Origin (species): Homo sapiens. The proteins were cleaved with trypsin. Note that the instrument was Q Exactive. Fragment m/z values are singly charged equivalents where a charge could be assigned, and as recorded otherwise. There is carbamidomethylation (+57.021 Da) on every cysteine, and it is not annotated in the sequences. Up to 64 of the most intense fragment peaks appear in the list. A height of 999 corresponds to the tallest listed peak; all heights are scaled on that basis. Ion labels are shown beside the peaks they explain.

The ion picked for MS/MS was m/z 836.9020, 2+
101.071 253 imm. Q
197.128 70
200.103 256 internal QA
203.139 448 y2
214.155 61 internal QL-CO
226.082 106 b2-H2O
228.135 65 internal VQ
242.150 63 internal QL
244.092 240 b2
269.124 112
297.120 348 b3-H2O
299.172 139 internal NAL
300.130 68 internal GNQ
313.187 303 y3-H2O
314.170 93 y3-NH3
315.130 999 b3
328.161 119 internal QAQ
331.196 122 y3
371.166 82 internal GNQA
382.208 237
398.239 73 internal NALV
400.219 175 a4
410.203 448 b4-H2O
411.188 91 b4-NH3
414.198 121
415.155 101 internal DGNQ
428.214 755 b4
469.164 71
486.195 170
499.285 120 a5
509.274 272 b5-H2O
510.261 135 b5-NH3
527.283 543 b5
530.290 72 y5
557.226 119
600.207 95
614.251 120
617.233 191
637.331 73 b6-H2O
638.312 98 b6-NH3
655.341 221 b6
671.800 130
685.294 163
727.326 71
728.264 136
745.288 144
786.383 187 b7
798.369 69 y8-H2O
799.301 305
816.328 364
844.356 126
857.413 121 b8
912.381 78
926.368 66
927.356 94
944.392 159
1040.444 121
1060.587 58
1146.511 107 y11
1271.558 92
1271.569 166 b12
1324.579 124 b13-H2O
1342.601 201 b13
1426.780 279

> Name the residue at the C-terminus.
A (alanine).

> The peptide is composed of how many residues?
16 amino acid residues.

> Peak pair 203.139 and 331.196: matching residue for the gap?
Peak-to-peak difference 128.057; matches glutamine (Q), residue mass 128.059.

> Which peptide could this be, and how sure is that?
ENALVQMADGNQAQLA (0.99)